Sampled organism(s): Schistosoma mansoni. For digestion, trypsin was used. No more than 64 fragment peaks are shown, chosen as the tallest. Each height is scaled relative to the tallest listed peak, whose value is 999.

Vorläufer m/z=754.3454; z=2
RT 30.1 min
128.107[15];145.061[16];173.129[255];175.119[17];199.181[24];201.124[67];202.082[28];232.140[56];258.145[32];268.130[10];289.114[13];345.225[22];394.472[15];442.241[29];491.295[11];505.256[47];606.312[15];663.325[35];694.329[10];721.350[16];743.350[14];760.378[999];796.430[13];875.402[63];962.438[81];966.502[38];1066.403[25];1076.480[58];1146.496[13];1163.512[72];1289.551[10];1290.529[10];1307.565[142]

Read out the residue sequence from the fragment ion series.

The neutral mass is 1506.676 Da for the 2+ precursor at m/z 754.3454.

Reading the y ions from the C-terminus, with water plus a proton (19.018) as the start:
y1 175.119: +156.101 = R
y2 232.140: +57.021 = G
y3 345.225: +113.085 = L/I
y4 505.256: +160.031 = C(+57.02)
y6 663.325: +158.069 = possibly A + S, or G + T (order not shown)
y7 760.378: +97.053 = P
y8 875.402: +115.024 = D
y9 962.438: +87.036 = S
y10 1076.480: +114.042 = N
y11 1163.512: +87.032 = S
y13 1307.565: +144.053 = possibly G + S (order not shown)
Mass difference, last y ion to MH+: 200.12 = possibly L/I + S, or T + V (order not shown)

The b ions, taken from the N-terminus, build up from a proton (1.007):
b2 201.124: +200.117 = possibly L/I + S, or T + V (order not shown)
b3 258.145: +57.021 = G

b 258.145 plus y 1163.512 differs from the neutral mass plus two protons by 87.03 = S

Result: [200.117 Da]GSSNSDP[158.069 Da]C(+57.02)LGR, incomplete where a mass is shown. Each L may be isoleucine.

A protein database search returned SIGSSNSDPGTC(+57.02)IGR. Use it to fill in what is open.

- SI: calculated 200.116, observed 200.117
- GT: calculated 158.069, observed 158.069
Whole peptide: calculated 1506.673 Da, measured 1506.676.

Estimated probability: 99%
Peak labels: int(GS) (145.061); a2 (173.129); y1 (175.119); b2 (201.124); int(SN) (202.082); y2 (232.140); b3 (258.145); int(SSN) (289.114); y3 (345.225); y4 (505.256); y6 (663.325); y7-NH3 (743.350); y7 (760.378); y8 (875.402); y9 (962.438); y10 (1076.480); y11-NH3 (1146.496); y11 (1163.512); y13-H2O (1289.551); y13-NH3 (1290.529); y13 (1307.565)